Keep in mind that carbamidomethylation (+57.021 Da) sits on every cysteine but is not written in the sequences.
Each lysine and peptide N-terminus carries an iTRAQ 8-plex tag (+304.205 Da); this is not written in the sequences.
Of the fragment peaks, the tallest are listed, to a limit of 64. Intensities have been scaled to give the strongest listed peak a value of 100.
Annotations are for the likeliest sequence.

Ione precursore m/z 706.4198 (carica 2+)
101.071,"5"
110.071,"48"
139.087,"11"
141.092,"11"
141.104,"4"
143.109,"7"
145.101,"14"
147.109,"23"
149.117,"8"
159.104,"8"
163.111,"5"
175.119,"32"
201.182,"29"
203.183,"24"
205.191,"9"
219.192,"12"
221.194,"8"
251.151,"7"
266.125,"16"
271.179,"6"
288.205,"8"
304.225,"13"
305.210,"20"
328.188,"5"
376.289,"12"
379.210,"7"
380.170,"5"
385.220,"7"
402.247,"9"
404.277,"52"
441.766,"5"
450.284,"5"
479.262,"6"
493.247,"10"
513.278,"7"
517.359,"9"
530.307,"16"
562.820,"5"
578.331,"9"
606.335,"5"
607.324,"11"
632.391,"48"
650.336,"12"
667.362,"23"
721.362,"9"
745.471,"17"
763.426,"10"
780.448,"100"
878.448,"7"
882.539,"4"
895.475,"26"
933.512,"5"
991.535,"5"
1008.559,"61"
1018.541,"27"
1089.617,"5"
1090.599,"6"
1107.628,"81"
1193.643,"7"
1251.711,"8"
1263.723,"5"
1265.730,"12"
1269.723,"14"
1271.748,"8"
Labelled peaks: y1 (175.119), y2 (288.205), y3 (402.247), y4 (530.307), y5 (667.362), y6 (780.448), y7 (895.475), y8 (1008.559), b1 (404.277), b2 (517.359), b3 (632.391), b4 (745.471), b5 (882.539), b5++ (441.766), b7++ (562.820), y2-NH3 (271.179), y3-NH3 (385.220), y4-NH3 (513.278), y5-NH3 (650.336), y6-NH3 (763.426), y7-NH3 (878.448), y8-NH3 (991.535), b7-NH3 (1107.628), a1 (376.289), IH internal (251.151), HQ internal (266.125), IHQ internal (379.210), HQN internal (380.170), LDIH internal (479.262), Q immonium (101.071), H immonium (110.071)
Candidate peptides: {"VLDIHQNLR": 0.99}
Modified residues: only the fixed ones
Chemical formula: C55[13C]7H106N19[15N]O17
Theoretical neutral mass: 1410.8250 Da
Error: +0.0 ppm
Matched intensity: 65%
Cleavages seen: 8 of 8
Source protein: EPM2A interacting protein 1 (EPM2AIP1, A0A452DST6)
Organism: Capra hircus

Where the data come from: The sample under study is from Capra hircus. Sample details: strain: Anhui white goat; material: ovary; itraq mix: prepubertal and pubertal ovaries. For digestion, trypsin was used. The spectra were recorded on Q Exactive HF.